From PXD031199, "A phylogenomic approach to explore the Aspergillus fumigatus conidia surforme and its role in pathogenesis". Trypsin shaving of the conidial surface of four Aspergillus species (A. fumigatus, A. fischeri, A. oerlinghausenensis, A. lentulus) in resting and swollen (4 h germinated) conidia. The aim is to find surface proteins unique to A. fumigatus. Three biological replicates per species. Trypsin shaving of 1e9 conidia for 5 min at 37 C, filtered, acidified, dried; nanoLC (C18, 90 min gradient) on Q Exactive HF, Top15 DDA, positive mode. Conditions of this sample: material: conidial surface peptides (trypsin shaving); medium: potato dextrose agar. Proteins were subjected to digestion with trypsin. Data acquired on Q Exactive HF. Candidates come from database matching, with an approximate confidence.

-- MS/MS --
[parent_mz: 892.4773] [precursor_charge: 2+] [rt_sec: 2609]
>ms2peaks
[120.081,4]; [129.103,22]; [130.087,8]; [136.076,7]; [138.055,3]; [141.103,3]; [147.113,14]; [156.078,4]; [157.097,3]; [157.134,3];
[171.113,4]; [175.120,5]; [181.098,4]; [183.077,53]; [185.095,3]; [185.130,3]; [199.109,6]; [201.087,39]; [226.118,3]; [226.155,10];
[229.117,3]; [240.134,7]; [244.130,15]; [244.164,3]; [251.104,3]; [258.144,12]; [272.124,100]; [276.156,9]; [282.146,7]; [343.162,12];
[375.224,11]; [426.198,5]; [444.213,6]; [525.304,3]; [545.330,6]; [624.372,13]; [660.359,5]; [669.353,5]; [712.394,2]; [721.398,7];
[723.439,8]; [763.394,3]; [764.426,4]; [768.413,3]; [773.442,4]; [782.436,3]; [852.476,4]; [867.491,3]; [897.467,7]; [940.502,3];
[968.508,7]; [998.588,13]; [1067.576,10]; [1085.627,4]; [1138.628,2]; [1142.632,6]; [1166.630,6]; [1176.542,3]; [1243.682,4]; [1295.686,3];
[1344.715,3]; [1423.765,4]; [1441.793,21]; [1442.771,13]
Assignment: (+42.01)-SAAAPTTGSPKIDAVVEK (prob. 50%); (+42.01)-SAAAPTTGSPKLDAVVEK (prob. 50%)
These differ only by I and L, which have the same mass.
Precursor neutral mass: 1782.940 Da
Annotated peaks under the best match: 147.113: y1+, 276.156: y2+, 375.224: y3+, 545.330: y5+, 660.359: y6+, 773.442: y7+, 998.588: y9+, 1085.627: y10+, 1142.632: y11+, 1243.682: y12+, 1441.793: y14+, 721.398: y14++, 201.087: b2+, 272.124: b3+, 343.162: b4+, 129.103: y1-H2O+, 130.087: y1-NH3+, 258.144: y2-H2O+, 712.394: y14-H2O++, 183.077: b2-H2O+, 244.130: a3+, 171.113: internal AV, 181.098: internal PT-H2O, 199.109: internal PT, 226.155: internal PK, 229.117: internal ID, 240.134: internal AAP, 444.213: internal PTTGS, 525.304: internal PKIDA, 624.372: internal PKIDAV